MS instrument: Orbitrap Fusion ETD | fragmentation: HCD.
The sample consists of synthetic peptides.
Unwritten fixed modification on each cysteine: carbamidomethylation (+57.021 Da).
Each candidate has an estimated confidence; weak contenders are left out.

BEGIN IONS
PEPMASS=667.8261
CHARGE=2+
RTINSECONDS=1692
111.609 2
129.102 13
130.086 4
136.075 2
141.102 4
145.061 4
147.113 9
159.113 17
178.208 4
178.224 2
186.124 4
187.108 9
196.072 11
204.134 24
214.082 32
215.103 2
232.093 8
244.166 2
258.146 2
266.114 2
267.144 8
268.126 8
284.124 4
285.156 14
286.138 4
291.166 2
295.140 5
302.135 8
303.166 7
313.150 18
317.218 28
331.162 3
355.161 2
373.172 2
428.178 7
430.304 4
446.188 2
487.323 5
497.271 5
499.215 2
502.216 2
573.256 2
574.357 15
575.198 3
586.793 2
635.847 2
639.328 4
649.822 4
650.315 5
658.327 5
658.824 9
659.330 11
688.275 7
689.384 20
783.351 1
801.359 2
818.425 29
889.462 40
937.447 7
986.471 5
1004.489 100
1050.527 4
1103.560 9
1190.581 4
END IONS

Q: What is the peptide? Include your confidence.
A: GSSVDAEDSGILGK
Estimated confidence: almost certain, 99%
Could also be: none

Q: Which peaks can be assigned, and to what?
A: y1-18 at 129.102, y1-17 at 130.086, b2 at 145.061, y1 at 147.113, y2-18 at 186.124, y2-17 at 187.108, y2 at 204.134, b3-18 at 214.082, internal-VD at 215.103, b3 at 232.093, internal-SGI at 258.146, internal-SVD-18 at 284.124, internal-VDA at 286.138, internal-SVD at 302.135, a4 at 303.166, b4-18 at 313.150, y3 at 317.218, b4 at 331.162, internal-SVDA at 373.172, b5-18 at 428.178, y4 at 430.304, b5 at 446.188, y5 at 487.323, b6-18 at 499.215, y6 at 574.357, y12-18^2 at 586.793, p-18^2 at 658.824, p-18^2+i at 659.330, y7 at 689.384, y8 at 818.425, y9 at 889.462, y10-18 at 986.471, y10 at 1004.489, y11 at 1103.560, y12 at 1190.581